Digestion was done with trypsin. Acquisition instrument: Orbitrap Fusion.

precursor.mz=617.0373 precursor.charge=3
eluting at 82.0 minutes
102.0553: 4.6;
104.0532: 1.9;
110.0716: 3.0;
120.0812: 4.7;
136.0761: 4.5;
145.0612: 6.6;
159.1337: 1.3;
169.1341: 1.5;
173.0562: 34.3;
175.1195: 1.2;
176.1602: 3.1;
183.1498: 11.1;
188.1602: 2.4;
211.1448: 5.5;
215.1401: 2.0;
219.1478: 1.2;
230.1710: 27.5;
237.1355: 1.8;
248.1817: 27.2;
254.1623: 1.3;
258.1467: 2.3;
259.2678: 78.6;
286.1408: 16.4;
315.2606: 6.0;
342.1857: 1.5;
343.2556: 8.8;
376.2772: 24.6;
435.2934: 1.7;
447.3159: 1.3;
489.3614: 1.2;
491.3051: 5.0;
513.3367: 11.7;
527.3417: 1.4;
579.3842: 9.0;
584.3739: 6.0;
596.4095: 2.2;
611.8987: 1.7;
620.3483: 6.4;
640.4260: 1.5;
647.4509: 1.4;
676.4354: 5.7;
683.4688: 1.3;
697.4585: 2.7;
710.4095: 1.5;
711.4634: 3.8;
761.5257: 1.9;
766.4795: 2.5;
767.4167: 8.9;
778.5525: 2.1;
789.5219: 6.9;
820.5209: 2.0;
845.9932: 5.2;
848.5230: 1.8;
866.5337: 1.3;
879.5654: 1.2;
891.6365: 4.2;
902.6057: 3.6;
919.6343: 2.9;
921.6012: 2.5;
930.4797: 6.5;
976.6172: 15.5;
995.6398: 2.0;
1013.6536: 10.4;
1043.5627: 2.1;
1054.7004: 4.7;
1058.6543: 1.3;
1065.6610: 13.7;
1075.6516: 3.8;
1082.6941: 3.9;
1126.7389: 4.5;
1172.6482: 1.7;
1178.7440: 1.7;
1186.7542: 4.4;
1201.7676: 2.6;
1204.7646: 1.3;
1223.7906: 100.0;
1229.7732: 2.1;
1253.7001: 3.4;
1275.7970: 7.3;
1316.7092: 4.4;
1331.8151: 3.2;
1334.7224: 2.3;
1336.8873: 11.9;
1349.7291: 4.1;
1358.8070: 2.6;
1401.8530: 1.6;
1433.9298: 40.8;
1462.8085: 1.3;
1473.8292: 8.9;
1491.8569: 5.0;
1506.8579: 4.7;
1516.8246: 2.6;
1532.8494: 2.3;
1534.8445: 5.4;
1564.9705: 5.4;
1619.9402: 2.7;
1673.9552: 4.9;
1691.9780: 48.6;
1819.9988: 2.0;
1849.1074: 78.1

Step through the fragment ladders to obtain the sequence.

Precursor record: m/z 617.0373 | charge 3+ | neutral mass 1848.090 Da.

y series, C-terminal residue first, counted from water plus a proton (19.018):
y1 376.2772: +357.2594 = K(+229.16)
y2 491.3051: +115.0279 = D
y3 620.3483: +129.0432 = E
y4 767.4167: +147.0684 = F
y5 930.4797: +163.0630 = Y
y6 1043.5627: +113.0830 = L/I
y8 1253.7001: +210.1374 = possibly L/I + P
y10 1506.8579: +253.1578 = possibly P + R
Delta (MH+ - last y): 342.24 = L/I with the terminal +229.16

b series, N-terminal end first, starting from the mass of a proton (1.007):
b1 343.2556: +342.2483 = L/I with the terminal +229.16
b3 596.4095: +253.1539 = possibly P + R
b 919.6343: +323.2248 = a gap, not read here
b 1082.6941: +163.0598 = Y
b 1229.7732: +147.0791 = F
b 1358.8070: +129.0338 = E
b 1473.8292: +115.0222 = D
Subtract the last b ion from the whole peptide (MH+, less water): 357.26 = K(+229.16)

From these steps alone: (+229.16)-L(253.1539 Da)(210.1374 Da)LYFEDK(+229.16). Mass does not tell L from I, so L stands for either.

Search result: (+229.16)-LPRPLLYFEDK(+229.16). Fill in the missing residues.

- PR: calculated 253.154, observed 253.1539
- PL: calculated 210.137, observed 210.1374
Calculated mass 1848.092 Da; observed 1848.090 Da.

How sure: 99%
Identified fragments: imm. E 102.06; imm. F 120.08; imm. Y 136.08; tag ion 230.17; a1 315.26; b1 343.26; y1 376.28; y2 491.31; b3-NH3 579.38; b3 596.41; y3 620.35; b4-NH3 676.44; y4 767.42; b5-NH3 789.52; a6 891.64; b6-NH3 902.61; b6 919.63; y5 930.48; y6 1043.56; a7 1054.70; b7-NH3 1065.66; b7 1082.69; a8 1201.77; b8 1229.77; y8 1253.70; b9 1358.81; b10 1473.83; y10 1506.86; precursor 1849.11